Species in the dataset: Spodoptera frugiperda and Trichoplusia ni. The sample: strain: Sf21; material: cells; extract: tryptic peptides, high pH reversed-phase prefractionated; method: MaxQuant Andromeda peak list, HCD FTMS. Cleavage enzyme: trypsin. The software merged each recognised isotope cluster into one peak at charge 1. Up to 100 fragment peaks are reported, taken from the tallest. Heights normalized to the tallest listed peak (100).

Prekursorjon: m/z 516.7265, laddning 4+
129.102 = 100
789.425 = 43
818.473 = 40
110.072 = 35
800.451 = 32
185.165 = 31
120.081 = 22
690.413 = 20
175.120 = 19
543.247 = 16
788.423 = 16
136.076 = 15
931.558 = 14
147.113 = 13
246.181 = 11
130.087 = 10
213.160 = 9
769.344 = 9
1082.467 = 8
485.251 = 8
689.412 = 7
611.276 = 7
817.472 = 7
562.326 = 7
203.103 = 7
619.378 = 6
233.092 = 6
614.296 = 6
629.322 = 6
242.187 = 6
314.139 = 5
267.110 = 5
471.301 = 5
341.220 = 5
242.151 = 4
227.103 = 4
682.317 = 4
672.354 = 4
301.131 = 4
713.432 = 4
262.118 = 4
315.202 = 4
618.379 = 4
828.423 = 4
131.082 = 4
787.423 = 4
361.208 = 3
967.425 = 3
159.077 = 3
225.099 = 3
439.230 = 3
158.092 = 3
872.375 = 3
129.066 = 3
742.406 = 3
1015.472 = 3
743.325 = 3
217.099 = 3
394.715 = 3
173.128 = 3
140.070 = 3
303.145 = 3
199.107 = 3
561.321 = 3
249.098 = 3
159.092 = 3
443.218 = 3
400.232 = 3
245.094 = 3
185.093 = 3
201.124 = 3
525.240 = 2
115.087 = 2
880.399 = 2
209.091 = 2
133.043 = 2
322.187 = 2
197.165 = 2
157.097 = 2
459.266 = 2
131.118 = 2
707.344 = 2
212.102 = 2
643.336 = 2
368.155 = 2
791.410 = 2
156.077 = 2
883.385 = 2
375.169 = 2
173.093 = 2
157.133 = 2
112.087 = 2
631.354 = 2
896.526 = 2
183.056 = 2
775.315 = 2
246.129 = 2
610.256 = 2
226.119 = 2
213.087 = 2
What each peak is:
175.120  y_1 +R
322.187  y_2 +F
485.251  y_3 +Y
614.296  y_4 +E
743.325  y_5 +E
880.399  y_6 +H
967.425  y_7 +S
1082.467  y_8 +D
610.256  y_9++ +H
368.155  b_3 +TEH
158.092  y_1-NH3
213.087  b_2-H2O
203.103  a_2
110.072  Imm-H
112.087  Imm-R-NH3
120.081  Imm-F
136.076  Imm-Y
First choice: TEHYTVNHDSHEEYFR
Probability correct: 99%
PTMs: none; Formula: C90H122N26O31; Calculated mass: 2062.8769 Da; Matched intensity: 19%; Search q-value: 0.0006; Order taken from the database: T1-H3, Y4-N7